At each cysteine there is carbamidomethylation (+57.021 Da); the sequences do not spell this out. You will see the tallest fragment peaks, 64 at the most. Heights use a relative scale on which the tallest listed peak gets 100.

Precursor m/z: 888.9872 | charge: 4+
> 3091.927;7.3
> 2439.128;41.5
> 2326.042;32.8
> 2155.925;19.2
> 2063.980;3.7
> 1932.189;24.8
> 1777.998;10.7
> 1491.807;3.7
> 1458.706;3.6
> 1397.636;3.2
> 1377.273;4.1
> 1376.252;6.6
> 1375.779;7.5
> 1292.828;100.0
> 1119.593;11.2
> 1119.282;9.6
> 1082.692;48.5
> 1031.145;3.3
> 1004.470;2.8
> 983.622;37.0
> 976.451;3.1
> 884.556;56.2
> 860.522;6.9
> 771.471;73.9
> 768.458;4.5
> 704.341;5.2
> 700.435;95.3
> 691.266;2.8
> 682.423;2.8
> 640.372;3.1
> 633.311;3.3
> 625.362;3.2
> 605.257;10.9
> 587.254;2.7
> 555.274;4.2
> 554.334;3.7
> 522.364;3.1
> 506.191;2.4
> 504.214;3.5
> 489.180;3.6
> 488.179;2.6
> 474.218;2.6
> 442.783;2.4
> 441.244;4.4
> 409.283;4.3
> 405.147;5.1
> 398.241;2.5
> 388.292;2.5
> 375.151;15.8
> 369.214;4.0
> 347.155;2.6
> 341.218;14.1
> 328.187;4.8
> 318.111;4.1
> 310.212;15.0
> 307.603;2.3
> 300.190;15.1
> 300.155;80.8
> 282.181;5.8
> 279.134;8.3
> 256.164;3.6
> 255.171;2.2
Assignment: VVTSGEMVSEDEMVKPVSKDIPIVVLAPSQKLK, probability 0.90
Calculated mass: 3551.9194 Da
Error: +0.1 ppm
Matched intensity: 61%
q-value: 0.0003
Measured neutral mass: 3551.920 Da
Residues whose order the peaks leave open: V1-T3, S4-V8, S9-K15, P16-I21, P22-I23, P28-Q30, K31-K33
Peaks accounted for:
> 3091.927;7.3 (?)
> 2439.128;41.5 (?)
> 2326.042;32.8 (?)
> 2155.925;19.2 (?)
> 2063.980;3.7 (?)
> 1932.189;24.8 (y18)
> 1777.998;10.7 (?)
> 1491.807;3.7 (?)
> 1458.706;3.6 (?)
> 1397.636;3.2 (?)
> 1377.273;4.1 (?)
> 1376.252;6.6 (?)
> 1375.779;7.5 (y25^2+)
> 1292.828;100.0 (y12)
> 1119.593;11.2 (?)
> 1119.282;9.6 (?)
> 1082.692;48.5 (y10)
> 1031.145;3.3 (?)
> 1004.470;2.8 (?)
> 983.622;37.0 (y9)
> 976.451;3.1 (?)
> 884.556;56.2 (y8)
> 860.522;6.9 (?)
> 771.471;73.9 (y7)
> 768.458;4.5 (?)
> 704.341;5.2 (?)
> 700.435;95.3 (y6)
> 691.266;2.8 (?)
> 682.423;2.8 (y6-H2O)
> 640.372;3.1 (?)
> 633.311;3.3 (?)
> 625.362;3.2 (?)
> 605.257;10.9 (?)
> 587.254;2.7 (?)
> 555.274;4.2 (b6-H2O)
> 554.334;3.7 (int(PSQKL))
> 522.364;3.1 (int(PIVVL))
> 506.191;2.4 (?)
> 504.214;3.5 (?)
> 489.180;3.6 (?)
> 488.179;2.6 (?)
> 474.218;2.6 (?)
> 442.783;2.4 (y8^2+)
> 441.244;4.4 (int(PSQK))
> 409.283;4.3 (int(PIVV))
> 405.147;5.1 (int(SGEM))
> 398.241;2.5 (?)
> 388.292;2.5 (y3)
> 375.151;15.8 (int(TSGE))
> 369.214;4.0 (b4-H2O)
> 347.155;2.6 (?)
> 341.218;14.1 (?)
> 328.187;4.8 (?)
> 318.111;4.1 (int(GEM))
> 310.212;15.0 (int(PIV))
> 307.603;2.3 (?)
> 300.190;15.1 (b3)
> 300.155;80.8 (?)
> 282.181;5.8 (b3-H2O)
> 279.134;8.3 (?)
> 256.164;3.6 (?)
> 255.171;2.2 (?)

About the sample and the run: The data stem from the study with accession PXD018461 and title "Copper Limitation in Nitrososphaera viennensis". The biological material was derived from Nitrososphaera viennensis EN76. Conditions of this sample: strain: EN76; material: cells; treatment: copper limitation (TETA chelator); time: 13 days; extract: TRIzol protein extract. The sample was digested using trypsin. Data acquired on Q Exactive Plus. Peaks come from MaxQuant's processed lists, in which most multiply charged fragments are given as 1+.